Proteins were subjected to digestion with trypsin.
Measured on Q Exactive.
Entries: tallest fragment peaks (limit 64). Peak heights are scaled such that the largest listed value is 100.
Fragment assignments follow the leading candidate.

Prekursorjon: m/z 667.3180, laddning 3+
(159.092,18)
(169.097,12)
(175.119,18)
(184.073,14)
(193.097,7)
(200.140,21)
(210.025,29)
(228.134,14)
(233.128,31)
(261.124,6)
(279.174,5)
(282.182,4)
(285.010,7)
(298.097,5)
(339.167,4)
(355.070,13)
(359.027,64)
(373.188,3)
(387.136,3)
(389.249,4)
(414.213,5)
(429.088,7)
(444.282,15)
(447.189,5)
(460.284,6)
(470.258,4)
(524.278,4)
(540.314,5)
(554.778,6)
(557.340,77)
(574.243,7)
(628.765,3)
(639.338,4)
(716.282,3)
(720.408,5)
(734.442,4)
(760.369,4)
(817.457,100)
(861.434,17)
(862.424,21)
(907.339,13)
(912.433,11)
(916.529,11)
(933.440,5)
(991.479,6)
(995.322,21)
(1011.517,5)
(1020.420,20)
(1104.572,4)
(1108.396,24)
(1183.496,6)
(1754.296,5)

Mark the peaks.
  175.12 y1
  389.25 y3
  460.28 y4
  557.34 y5
  279.17 y5++
  720.41 y6
  817.46 y7
  414.21 b3
  574.24 b4
  1020.42 b8
  1183.50 b9
  540.31 y5-NH3
  282.18 internal PAL
  387.14 internal C[Carbamidomethyl]PE
  447.19 internal PEGY

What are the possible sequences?
* IYHC[Carbamidomethyl]PEGYYPYPALTR (99%)

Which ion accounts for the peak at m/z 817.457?
m/z 817.457 is assigned as y7, that is, the last 7 residues (PYPALTR), charge 1+.

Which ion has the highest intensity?
At m/z 817.457 the ion is y7, which denotes the last 7 residues (PYPALTR), charge 1+.

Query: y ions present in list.
y1, y3, y4, y5, y6 and y7.